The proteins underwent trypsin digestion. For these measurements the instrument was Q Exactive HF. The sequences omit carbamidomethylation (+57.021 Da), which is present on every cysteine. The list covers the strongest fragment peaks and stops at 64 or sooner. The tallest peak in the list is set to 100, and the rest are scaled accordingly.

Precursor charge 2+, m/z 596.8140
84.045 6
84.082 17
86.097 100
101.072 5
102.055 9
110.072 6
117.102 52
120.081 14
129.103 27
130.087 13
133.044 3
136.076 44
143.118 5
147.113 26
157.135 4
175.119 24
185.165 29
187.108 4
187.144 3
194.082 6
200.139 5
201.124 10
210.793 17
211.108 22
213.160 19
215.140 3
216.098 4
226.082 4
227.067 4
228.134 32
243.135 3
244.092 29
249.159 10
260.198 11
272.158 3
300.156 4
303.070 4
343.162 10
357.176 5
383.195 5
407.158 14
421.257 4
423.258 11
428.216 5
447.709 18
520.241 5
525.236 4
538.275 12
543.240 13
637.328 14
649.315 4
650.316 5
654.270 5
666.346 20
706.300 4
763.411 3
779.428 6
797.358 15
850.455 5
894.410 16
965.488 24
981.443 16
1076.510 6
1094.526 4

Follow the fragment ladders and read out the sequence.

The 2+ precursor at m/z 596.8140 corresponds to a neutral mass of 1191.613 Da.

y series, read from the C-terminus, starting from water plus a proton (19.018):
y1 147.113: +128.095 = K
y2 260.198: +113.085 = L/I
y3 423.258: +163.060 = Y
y5 666.346: +243.088 = a gap that fits D + Q, or E + N, or G + W (order open)
y6 779.428: +113.082 = L/I
y ion 965.488: +186.060 = a gap that fits W, or A + D, or E + G (order open)
Difference between MH+ and the last y ion: 227.13 = a gap that fits A + R, or L/I + N, or Q + V (order open)

From the N-terminus, the b series, with one proton (1.007) as its origin:
b2 228.134: +227.127 = a gap that fits A + R, or L/I + N, or Q + V (order open)
b3 343.162: +115.028 = D

The complement of y 779.428 lies 71.04 from b 343.162: A

Result: (227.127 Da)DAL(243.088 Da)YLK, incomplete where a mass is shown. L is written for L/I.

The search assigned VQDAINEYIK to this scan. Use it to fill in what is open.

VQ weighs 227.127, for the gap of 227.127.
NE weighs 243.086, for the gap of 243.088.
The peptide's calculated mass is 1191.614 Da.

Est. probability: 0.99
Fragment matches: 84.045 [Imm-E-H2O]; 84.082 [Imm-K-NH3]; 86.097 [Imm-L/I]; 101.072 [Imm-Q]; 102.055 [Imm-E]; 129.103 [y1-H2O]; 130.087 [y1-NH3]; 136.076 [Imm-Y]; 147.113 [y1]; 200.139 [a2]; 211.108 [b2-NH3]; 216.098 [int(QD-CO)]; 228.134 [b2]; 244.092 [int(QD)]; 260.198 [y2]; 300.156 [int(DAI)]; 343.162 [b3]; 357.176 [int(INE)]; 407.158 [int(NEY)]; 423.258 [y3]; 428.216 [int(QDAI)]; 520.241 [int(INEY)]; 538.275 [y9-H2O++]; 649.315 [y5-NH3]; 666.346 [y5]; 779.428 [y6]; 965.488 [y8]